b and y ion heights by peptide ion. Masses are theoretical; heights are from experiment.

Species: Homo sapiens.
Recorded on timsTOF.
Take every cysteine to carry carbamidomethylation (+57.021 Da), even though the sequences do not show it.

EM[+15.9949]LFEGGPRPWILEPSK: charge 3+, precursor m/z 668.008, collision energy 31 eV
331.198, 925 y3
390.169, 361 b3
460.240, 287 y4
485.274, 740 y8^2
573.324, 518 y5
611.851, 351 y10^2
640.362, 851 y11^2
658.808, 620 b11^2
668.872, 638 y12^2
733.394, 768 y13^2
806.928, 999 y14^2
863.470, 990 y15^2

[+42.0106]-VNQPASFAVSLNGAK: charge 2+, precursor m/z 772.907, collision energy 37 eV
384.188, 583 b3
389.214, 484 y4
481.241, 999 b4
502.298, 285 y5
552.278, 639 b5
589.330, 521 y6
688.399, 589 y7
759.436, 434 y8
906.504, 304 y9
993.536, 403 y10
1064.573, 211 y11
1161.626, 192 y12

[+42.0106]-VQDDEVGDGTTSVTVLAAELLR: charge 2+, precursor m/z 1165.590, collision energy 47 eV
288.203, 117 y2
385.172, 266 b3
401.287, 477 y3
500.199, 266 b4
530.330, 305 y4
601.367, 627 y5
629.241, 999 b5
672.404, 300 y6
728.310, 777 b6
785.331, 483 b7
785.488, 772 y7
884.556, 566 y8
957.380, 222 b9
985.604, 222 y9
1058.427, 311 b10
1084.672, 255 y10
1171.704, 350 y11
1272.752, 233 y12
1602.870, 255 y16

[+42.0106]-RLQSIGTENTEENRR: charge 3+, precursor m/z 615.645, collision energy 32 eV
287.656, 626 y4^2
312.203, 672 b2
402.702, 604 y6^2
459.723, 824 y7^2
527.294, 423 b4
571.794, 779 b10^2
574.306, 418 y4
603.279, 999 y10^2
640.378, 401 b5
659.821, 508 y11^2
697.399, 260 b6
703.337, 689 y12^2
703.348, 316 y5
767.366, 638 y13^2
798.447, 209 b7
804.396, 384 y6
823.908, 457 y14^2
927.489, 395 b8
1041.532, 198 b9
1148.529, 271 y9

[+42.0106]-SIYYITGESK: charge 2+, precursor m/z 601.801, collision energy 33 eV
234.145, 602 y2
243.134, 783 b2
363.187, 461 y3
406.197, 543 b3
420.209, 292 y4
521.257, 806 y5
569.261, 491 b4
634.341, 999 y6
682.345, 479 b5
783.392, 280 b6
797.404, 993 y7
960.467, 853 y8
1073.551, 567 y9

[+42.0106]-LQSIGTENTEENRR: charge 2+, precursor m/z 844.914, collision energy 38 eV
284.160, 941 b2
371.193, 999 b3
771.388, 984 b7
986.479, 579 b9
1205.551, 536 y10

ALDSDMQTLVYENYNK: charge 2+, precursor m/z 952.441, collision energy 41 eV
261.156, 288 y2
300.155, 316 b3
424.219, 841 y3
502.214, 626 b5
538.262, 621 y4
633.255, 570 b6
667.305, 643 y5
761.313, 237 b7
830.368, 446 y6
862.361, 547 b8
929.436, 999 y7
975.445, 587 b9
1042.520, 305 y8
1074.514, 130 b10
1143.568, 310 y9
1237.577, 293 b11
1271.627, 350 y10
1517.694, 429 y12

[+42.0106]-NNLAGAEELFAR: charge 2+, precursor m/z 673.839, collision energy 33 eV
271.104, 735 b2
384.188, 308 b3
393.224, 311 y3
455.225, 166 b4
506.309, 340 y4
512.246, 528 b5
583.283, 337 b6
635.351, 282 y5
712.326, 315 b7
764.394, 282 y6
835.431, 170 y7
841.369, 159 b8
892.452, 597 y8
954.453, 271 b9
963.489, 999 y9
1076.573, 510 y10

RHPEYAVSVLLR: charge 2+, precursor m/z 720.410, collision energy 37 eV
294.167, 414 b2
520.263, 495 b4
587.388, 756 y5
757.493, 675 y7
920.556, 999 y8
940.464, 387 b8
1039.532, 468 b9
1049.599, 756 y9
1146.652, 441 y10
1265.700, 396 b11

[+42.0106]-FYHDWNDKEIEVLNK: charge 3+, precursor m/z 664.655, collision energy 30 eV
261.156, 725 y2
374.240, 778 y3
473.308, 601 y4
486.790, 981 y8^2
602.351, 345 y5
605.235, 460 b4
639.265, 999 b9^2
695.807, 645 b10^2
715.435, 654 y6
820.407, 822 y13^2
844.477, 513 y7
1020.385, 583 b7
1148.480, 460 b8

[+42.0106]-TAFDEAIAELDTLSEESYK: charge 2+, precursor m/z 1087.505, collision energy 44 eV
362.171, 269 b3
397.208, 368 y3
477.198, 356 b4
526.251, 216 y4
606.241, 403 b5
655.293, 199 y5
677.278, 497 b6
742.325, 280 y6
790.362, 999 b7
855.409, 275 y7
861.399, 608 b8
990.441, 590 b9
1071.484, 304 y9
1103.526, 350 b10
1184.568, 251 y10
1313.611, 415 y11
1384.648, 315 y12
1432.684, 228 b13
1497.732, 637 y13

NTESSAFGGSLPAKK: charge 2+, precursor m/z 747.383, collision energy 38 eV
216.098, 411 b2
275.208, 999 y2
345.140, 803 b3
432.173, 276 b4
443.298, 521 y4
556.382, 343 y5
643.414, 208 y6
700.435, 729 y7
737.310, 509 b7
757.457, 398 y8
851.353, 374 b9
904.525, 429 y9
938.385, 215 b10
975.562, 306 y10
1149.626, 300 y12